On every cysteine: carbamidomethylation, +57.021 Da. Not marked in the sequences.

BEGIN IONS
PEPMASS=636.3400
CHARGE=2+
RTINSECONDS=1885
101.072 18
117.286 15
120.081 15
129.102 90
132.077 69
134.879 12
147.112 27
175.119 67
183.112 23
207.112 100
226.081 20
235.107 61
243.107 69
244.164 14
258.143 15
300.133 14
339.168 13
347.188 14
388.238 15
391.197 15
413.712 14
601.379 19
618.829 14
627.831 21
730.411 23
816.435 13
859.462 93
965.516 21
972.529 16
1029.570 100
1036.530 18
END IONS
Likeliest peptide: NQGIEEALKNR, high
Formula: C52H90N18O19; Calculated mass: 1270.6630 Da; Mass error: +2.0 ppm; Share of listed intensity explained: 46%; Bond coverage: 6 of 10; Taxon: Homo sapiens; Order not shown by the fragments: N1-Q2, A7-N10
Matched peaks: 175.119 [y1+] | 601.379 [y5+] | 730.411 [y6+] | 859.462 [y7+] | 972.529 [y8+] | 1029.570 [y9+] | 243.107 [b2+] | 300.133 [b3+] | 226.081 [b2-NH3+] | 965.516 [b9-H2O+] | 627.831 [precursor-NH3++] | 101.072 [Q immonium]

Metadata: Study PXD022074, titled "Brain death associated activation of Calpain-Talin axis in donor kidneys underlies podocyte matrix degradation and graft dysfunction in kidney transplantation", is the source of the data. Biological source: Homo sapiens. The sample: run type: fraction series; material: kidney cortex biopsy, pooled; fraction: gel slice 06. The protein sample was treated with trypsin for digestion. Spectra were acquired on Q Exactive HF.